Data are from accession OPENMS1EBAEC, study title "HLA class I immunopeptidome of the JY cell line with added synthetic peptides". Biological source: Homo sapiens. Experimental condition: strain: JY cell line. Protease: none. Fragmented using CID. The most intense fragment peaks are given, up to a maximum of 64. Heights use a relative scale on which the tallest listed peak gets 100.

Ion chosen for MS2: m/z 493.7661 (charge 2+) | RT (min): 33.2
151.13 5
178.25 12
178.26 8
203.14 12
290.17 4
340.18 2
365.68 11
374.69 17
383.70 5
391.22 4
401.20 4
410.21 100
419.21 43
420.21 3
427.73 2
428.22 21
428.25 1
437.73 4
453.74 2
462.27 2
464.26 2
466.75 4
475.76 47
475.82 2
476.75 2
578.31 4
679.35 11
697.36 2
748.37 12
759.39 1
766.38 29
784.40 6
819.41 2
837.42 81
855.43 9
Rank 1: EPRVNTSAL
ID confidence: 0.99
Other contenders: -
PTMs: none; Chemical formula: C41H71N13O15; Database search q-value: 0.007; Protein: Phospholipase D1 (PLD1, Q13393); Residues: 6-14; Measured neutral mass: 985.518 Da; Residues the ladder does not order: E1-N5
Annotation:
* 203.14 = y2
* 290.17 = y3
* 340.18 = b6-H2O++
* 383.70 = b7-H2O++
* 391.22 = y4
* 419.21 = b8-H2O++
* 428.22 = b8++
* 464.26 = b4-H2O
* 578.31 = b5-H2O
* 679.35 = b6-H2O
* 697.36 = b6
* 766.38 = b7-H2O
* 784.40 = b7
* 837.42 = b8-H2O
* 855.43 = b8